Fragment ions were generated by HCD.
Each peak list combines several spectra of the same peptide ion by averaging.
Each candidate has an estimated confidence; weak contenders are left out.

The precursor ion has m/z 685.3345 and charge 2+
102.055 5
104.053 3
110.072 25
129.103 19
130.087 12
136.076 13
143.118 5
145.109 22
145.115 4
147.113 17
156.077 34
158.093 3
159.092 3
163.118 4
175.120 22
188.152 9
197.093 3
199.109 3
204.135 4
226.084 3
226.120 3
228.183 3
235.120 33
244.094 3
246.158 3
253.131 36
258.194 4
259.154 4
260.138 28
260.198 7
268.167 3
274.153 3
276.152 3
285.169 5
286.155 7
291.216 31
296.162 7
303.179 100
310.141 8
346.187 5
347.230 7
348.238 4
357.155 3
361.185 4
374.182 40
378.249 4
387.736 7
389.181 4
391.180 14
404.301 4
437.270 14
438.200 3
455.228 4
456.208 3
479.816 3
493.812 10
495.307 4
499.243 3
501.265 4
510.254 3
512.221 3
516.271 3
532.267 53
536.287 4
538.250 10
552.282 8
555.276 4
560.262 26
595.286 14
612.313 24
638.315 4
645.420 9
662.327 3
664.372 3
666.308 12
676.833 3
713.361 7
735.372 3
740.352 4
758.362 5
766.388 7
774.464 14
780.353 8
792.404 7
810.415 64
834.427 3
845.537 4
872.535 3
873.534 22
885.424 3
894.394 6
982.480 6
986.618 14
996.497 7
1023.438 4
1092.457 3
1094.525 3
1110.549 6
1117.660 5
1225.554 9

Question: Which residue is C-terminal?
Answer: It is arginine (R).

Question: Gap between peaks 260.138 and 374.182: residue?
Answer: The two peaks differ by 114.044; this matches asparagine (N), residue mass 114.043.

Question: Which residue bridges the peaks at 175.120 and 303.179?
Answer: The spacing comes out at 128.059. That corresponds to glutamine (Q), residue mass 128.059.

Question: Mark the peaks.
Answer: 175.12 (y1 +R) | 303.18 (y2 +Q) | 612.31 (y5 +PPD) | 713.36 (y6 +T) | 810.42 (y7 +P) | 996.50 (y8 +W) | 260.14 (b1 +[iTRAQ4plex]-D) | 374.18 (b2 +N) | 560.26 (b3 +W) | 758.36 (b5 +PT) | 158.09 (y1-NH3) | 285.17 (y2-H2O) | 286.16 (y2-NH3) | 595.29 (y5-NH3) | 792.40 (y7-H2O) | 357.16 (b2-NH3) | 740.35 (b5-H2O) | 346.19 (a2) | 532.27 (a3) | 199.11 (int. PT) | 244.09 (int. DQ) | 296.16 (int. PTP) | 310.14 (int. PPD) | 438.20 (int. PPDQ) | 159.09 (imm. W) | 145.11 (tag ion)

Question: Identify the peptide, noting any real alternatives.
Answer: [iTRAQ4plex]-DNWPTPPDQR
Match probability: 0.99
Other candidates: -

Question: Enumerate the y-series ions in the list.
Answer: y1, y2, y5, y6, y7 and y8.